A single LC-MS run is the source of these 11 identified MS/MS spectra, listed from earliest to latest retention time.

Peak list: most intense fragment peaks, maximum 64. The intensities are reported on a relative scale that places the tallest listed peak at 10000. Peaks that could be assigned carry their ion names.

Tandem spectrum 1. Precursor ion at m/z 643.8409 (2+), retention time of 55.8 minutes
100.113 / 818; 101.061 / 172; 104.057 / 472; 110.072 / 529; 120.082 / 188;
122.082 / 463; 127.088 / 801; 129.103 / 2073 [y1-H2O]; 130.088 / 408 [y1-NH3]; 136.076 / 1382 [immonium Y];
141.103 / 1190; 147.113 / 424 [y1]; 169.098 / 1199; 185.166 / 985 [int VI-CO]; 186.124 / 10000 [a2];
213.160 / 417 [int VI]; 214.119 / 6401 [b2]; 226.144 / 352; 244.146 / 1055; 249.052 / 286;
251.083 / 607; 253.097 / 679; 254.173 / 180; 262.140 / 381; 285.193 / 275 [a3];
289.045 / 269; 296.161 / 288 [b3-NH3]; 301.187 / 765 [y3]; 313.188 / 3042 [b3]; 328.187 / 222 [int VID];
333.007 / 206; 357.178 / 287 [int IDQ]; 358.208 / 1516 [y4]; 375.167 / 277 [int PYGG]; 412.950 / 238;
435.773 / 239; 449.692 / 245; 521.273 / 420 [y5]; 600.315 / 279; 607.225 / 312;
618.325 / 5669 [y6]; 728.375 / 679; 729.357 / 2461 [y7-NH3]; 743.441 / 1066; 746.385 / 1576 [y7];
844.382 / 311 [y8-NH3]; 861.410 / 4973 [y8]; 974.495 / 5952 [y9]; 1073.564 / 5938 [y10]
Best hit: NVVIDQPYGGPK
Assignment confidence: 99%

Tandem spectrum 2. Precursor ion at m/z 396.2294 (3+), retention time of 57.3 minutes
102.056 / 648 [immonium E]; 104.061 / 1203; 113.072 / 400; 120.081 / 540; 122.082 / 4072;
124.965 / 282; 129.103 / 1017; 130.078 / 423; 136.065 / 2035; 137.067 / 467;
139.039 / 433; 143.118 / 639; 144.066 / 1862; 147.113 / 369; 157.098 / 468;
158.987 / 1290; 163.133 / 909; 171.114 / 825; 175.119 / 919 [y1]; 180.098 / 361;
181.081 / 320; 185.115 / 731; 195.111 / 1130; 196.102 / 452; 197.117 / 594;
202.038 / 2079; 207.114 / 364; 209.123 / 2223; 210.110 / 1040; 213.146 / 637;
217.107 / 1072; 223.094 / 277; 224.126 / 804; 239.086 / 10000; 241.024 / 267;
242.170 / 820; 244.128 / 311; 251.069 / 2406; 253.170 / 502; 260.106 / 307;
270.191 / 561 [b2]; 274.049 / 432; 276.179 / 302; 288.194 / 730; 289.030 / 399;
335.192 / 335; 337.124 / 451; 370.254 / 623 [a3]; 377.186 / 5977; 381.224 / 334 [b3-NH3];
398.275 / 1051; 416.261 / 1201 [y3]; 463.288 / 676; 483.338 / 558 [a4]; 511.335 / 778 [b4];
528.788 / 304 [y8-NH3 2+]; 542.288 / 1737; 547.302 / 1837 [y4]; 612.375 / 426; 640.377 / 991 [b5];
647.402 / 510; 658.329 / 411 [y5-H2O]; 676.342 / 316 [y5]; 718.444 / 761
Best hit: IRQLEMQIR
Assignment confidence: 90%

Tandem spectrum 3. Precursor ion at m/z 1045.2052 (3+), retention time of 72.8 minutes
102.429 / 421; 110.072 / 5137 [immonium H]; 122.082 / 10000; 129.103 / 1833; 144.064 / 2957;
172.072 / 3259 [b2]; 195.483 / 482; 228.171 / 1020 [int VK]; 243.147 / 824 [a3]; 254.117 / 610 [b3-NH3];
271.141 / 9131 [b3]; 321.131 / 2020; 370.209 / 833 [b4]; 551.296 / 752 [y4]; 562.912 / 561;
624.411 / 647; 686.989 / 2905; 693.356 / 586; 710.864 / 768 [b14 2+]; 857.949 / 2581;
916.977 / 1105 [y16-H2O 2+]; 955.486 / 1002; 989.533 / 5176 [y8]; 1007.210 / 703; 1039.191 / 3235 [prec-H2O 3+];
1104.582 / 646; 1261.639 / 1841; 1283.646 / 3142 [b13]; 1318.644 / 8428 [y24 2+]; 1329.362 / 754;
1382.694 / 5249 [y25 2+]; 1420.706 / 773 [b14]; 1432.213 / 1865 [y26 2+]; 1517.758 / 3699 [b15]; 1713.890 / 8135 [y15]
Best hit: NGVVKDSANEVVAHPVAQNTNPEVITFQR
Assignment confidence: 90%

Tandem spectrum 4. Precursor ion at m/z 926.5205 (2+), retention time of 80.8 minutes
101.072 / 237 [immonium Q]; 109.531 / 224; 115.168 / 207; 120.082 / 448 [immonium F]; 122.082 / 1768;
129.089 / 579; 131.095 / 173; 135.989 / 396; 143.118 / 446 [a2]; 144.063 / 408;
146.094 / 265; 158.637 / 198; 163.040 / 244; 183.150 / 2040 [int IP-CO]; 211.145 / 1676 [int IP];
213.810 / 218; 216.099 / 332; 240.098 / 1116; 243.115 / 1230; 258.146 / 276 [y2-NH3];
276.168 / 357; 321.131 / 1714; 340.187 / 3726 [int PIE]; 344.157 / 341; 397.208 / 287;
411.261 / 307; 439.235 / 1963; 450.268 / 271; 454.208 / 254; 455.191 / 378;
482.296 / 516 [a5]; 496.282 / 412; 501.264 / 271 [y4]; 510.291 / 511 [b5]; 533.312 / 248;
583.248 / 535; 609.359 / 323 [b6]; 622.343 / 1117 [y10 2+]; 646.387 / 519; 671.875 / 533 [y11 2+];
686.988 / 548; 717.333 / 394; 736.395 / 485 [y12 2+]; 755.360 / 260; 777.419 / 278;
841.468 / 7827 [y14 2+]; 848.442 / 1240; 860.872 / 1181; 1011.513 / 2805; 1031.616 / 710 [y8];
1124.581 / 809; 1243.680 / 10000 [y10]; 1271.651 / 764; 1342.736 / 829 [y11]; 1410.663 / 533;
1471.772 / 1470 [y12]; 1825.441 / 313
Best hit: GIPIEVPDKVRFPEQK
Assignment confidence: 90%

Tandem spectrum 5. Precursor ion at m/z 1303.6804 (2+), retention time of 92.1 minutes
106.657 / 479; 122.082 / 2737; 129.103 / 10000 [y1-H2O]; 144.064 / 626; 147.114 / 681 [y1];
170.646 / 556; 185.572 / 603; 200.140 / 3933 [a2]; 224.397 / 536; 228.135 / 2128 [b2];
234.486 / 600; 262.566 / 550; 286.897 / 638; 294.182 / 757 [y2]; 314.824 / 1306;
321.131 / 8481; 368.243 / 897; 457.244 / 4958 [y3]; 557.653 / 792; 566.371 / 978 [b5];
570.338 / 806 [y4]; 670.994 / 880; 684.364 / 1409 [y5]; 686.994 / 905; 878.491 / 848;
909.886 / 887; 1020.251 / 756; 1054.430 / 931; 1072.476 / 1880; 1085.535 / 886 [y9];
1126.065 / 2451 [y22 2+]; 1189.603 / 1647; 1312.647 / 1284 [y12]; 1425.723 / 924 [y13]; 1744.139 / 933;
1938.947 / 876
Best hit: NLKPITNNAGGTLGGITNGENIYFK
Assignment confidence: 90%

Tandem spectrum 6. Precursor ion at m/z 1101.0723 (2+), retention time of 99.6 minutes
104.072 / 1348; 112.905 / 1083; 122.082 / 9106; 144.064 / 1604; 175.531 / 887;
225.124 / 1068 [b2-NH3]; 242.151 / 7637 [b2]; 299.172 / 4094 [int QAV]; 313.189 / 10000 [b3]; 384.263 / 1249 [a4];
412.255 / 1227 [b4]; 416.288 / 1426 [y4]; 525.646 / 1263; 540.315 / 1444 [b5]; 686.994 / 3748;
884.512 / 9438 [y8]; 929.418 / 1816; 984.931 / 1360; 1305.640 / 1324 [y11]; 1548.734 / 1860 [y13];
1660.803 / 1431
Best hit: IQAVQINEEYEPLEEGLVK
Assignment confidence: 90%

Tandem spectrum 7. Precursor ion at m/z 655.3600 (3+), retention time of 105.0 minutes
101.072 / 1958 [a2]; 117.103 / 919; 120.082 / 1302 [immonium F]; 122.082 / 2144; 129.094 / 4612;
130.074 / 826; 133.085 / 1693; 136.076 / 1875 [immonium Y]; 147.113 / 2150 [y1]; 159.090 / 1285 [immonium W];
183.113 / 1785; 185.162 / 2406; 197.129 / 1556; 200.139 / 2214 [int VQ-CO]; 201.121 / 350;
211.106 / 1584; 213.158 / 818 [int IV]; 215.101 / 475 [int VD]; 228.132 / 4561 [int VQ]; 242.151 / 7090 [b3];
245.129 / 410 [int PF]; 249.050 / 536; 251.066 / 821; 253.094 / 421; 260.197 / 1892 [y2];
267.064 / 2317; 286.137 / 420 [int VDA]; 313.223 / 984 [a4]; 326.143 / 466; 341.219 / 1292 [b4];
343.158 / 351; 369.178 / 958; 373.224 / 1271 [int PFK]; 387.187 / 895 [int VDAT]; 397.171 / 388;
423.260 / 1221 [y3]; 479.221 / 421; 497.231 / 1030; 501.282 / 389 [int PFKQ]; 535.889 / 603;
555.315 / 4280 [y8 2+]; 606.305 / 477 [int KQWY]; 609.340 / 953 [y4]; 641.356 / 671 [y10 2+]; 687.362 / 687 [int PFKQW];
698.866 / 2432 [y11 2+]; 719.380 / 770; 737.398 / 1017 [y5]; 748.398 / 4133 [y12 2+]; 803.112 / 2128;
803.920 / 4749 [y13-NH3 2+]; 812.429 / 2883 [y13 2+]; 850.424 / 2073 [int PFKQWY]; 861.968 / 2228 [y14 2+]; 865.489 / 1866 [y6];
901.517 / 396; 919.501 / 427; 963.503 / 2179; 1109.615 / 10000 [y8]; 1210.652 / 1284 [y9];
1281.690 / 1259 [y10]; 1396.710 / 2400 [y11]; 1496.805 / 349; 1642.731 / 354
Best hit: GAIVQVDATPFKQWYLK
Assignment confidence: 99%

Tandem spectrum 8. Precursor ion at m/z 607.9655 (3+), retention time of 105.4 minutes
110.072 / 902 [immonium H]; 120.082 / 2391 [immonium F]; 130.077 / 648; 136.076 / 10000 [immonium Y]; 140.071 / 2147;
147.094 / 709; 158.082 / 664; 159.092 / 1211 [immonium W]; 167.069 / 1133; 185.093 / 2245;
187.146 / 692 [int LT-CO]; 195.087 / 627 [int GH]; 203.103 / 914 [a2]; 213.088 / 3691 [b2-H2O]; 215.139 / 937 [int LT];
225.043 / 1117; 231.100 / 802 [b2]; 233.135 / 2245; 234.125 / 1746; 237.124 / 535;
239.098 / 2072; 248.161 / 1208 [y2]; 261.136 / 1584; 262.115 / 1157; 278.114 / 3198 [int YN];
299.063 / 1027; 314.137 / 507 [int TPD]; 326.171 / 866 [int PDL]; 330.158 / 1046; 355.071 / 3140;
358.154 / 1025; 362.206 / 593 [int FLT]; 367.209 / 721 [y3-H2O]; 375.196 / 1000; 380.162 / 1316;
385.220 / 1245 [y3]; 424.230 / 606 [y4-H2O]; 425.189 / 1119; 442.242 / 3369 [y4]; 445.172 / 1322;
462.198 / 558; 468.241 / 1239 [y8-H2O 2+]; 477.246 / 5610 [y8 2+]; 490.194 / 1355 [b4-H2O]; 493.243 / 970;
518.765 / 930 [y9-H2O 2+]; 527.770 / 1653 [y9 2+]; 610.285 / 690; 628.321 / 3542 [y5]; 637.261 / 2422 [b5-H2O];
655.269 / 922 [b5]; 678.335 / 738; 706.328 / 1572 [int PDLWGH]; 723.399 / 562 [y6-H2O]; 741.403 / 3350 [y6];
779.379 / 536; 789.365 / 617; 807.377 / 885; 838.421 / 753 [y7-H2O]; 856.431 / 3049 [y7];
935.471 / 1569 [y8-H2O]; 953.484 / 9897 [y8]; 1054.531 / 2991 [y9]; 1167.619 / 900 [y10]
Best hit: ETYNFLTPDLWGHTK
Assignment confidence: 99%

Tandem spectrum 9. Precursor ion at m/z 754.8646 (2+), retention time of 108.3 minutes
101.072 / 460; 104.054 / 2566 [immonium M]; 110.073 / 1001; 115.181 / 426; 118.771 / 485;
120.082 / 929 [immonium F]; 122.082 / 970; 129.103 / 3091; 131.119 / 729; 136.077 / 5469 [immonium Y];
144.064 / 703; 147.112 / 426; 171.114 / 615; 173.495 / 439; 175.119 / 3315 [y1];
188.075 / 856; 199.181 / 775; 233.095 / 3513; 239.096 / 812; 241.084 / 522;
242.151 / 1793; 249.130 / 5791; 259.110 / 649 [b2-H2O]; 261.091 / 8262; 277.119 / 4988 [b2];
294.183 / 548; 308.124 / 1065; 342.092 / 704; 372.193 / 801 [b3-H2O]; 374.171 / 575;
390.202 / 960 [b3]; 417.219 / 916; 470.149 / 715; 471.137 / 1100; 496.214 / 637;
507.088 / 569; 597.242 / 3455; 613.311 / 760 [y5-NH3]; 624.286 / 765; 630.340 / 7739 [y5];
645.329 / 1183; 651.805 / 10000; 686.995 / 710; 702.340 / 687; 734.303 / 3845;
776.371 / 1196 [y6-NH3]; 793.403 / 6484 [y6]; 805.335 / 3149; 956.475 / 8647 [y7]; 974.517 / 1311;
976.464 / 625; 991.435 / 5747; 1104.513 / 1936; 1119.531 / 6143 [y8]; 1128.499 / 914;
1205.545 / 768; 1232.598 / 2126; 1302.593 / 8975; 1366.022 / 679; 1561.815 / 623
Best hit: EFLYYYPMNLR
Assignment confidence: 99%

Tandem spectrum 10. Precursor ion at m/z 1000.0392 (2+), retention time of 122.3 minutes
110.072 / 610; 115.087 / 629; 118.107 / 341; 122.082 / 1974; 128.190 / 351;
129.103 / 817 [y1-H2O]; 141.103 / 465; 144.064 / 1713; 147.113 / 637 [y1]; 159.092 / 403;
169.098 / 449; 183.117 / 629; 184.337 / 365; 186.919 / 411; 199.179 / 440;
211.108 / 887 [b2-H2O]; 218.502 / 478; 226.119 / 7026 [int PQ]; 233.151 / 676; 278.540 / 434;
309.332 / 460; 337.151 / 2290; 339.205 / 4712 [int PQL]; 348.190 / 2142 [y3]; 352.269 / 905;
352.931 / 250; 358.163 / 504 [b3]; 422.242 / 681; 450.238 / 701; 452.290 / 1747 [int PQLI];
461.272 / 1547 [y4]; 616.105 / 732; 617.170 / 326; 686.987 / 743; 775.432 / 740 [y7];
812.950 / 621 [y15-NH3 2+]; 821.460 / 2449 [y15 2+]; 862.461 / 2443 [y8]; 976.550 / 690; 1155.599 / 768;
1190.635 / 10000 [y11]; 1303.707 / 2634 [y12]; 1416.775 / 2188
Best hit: EVEPQLISQLSNSLLNSK
Assignment confidence: 90%

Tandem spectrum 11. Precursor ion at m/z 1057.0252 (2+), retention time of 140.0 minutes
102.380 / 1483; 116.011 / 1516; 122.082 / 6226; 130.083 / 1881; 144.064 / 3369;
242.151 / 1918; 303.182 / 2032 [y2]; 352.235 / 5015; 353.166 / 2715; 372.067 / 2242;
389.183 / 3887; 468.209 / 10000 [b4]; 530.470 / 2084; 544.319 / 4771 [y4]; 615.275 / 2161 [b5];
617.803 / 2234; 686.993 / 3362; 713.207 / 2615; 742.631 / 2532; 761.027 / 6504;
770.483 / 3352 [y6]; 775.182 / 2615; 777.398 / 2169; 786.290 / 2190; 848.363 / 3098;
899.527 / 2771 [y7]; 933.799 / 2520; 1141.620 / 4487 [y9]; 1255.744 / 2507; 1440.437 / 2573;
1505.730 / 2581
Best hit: (-17.03)-QLQDFDELNQELIQLQR
Assignment confidence: 90%

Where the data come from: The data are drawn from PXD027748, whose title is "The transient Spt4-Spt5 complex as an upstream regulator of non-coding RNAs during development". Species of origin: Paramecium tetraurelia. Experimental condition: material: whole-cell extract; time: beginning of sexual cycle (meiosis); medium: WGP medium, then starved; extract: anti-FLAG immunoprecipitate. The proteins had been digested by trypsin. MS instrument: Q Exactive.